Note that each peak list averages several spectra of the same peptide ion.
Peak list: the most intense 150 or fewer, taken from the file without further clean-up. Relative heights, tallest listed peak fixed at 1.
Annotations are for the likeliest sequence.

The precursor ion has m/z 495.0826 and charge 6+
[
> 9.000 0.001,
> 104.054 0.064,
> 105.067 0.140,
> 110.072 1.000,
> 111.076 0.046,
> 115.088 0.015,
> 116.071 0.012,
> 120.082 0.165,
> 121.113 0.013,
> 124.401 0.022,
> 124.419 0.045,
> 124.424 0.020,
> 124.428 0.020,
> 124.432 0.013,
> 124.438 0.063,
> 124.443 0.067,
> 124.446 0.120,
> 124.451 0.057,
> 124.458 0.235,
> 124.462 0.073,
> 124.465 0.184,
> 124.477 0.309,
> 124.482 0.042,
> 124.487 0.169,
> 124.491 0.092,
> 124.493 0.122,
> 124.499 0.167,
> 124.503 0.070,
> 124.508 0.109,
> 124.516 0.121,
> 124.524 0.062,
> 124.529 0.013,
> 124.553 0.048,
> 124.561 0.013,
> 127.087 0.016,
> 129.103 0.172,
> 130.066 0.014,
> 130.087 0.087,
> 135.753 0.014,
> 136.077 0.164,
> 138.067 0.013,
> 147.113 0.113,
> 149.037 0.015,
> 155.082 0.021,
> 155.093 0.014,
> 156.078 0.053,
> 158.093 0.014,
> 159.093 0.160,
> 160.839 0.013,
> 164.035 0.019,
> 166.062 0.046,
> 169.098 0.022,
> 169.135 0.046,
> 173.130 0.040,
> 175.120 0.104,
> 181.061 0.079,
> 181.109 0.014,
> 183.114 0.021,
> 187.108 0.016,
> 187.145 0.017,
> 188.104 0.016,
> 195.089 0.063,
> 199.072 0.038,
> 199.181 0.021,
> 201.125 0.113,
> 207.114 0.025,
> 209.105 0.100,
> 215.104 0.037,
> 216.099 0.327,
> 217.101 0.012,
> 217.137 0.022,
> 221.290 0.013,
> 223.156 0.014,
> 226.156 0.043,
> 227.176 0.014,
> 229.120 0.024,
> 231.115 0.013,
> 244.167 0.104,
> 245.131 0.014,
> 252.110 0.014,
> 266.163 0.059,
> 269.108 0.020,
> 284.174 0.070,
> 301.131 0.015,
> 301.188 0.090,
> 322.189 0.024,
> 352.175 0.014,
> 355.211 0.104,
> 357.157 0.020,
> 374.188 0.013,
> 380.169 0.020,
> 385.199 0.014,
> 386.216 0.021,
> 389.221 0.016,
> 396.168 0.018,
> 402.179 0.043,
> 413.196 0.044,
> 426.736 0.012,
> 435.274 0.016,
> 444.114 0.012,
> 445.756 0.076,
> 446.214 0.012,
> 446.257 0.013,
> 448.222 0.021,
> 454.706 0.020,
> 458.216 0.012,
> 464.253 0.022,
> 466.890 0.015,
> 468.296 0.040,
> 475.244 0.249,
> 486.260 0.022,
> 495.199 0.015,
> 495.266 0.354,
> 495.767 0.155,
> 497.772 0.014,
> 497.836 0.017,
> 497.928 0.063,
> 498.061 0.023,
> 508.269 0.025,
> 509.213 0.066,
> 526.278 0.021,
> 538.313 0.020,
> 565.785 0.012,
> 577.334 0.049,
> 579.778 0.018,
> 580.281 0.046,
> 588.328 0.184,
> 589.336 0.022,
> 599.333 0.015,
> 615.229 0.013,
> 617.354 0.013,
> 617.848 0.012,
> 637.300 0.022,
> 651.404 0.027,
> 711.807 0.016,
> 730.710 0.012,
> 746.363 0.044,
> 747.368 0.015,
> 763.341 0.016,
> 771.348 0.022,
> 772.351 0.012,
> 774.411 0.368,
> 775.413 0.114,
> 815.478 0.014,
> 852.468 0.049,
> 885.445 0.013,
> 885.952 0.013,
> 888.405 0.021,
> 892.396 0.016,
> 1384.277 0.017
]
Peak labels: 147.113 -> y1 +K | 284.174 -> y2 +H | 355.211 -> y3 +A | 468.296 -> y4 +L | 599.333 -> y5 +M | 617.354 -> y12 2+ | 195.089 -> b2 +HG | 252.110 -> b3 +G | 380.169 -> b4 +Q | 509.213 -> b5 +E | 771.348 -> b7 +VY | 454.706 -> b8 2+ +H | 579.778 -> b10 2+ +IH | 129.103 -> y1-H2O | 130.087 -> y1-NH3 | 266.163 -> y2-H2O | 352.175 -> a4 | 322.189 -> LAH internal | 104.054 -> immonium M | 110.072 -> immonium H | 136.077 -> immonium Y | 111.076 -> immonium H 13C | 617.848 -> y12 2+ 13C | 772.351 -> b7 13C
Rank 1: HGGQEVYHIHMH(ph)LLGGRPLGPMLAHK [very likely, 90%]
PTMs: phosphorylation on H12
Molecular formula: C129H202N41O34PS2
Calculated mass: 2964.4517 Da
Cleavages seen: 13 of 25
Organism: Escherichia coli
Residues whose order the peaks leave open: H1-G2, V6-Y7, I9-H10, M11-L14, G15-P21

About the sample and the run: The analysed material came from Escherichia coli. How were the ions fragmented? By HCD.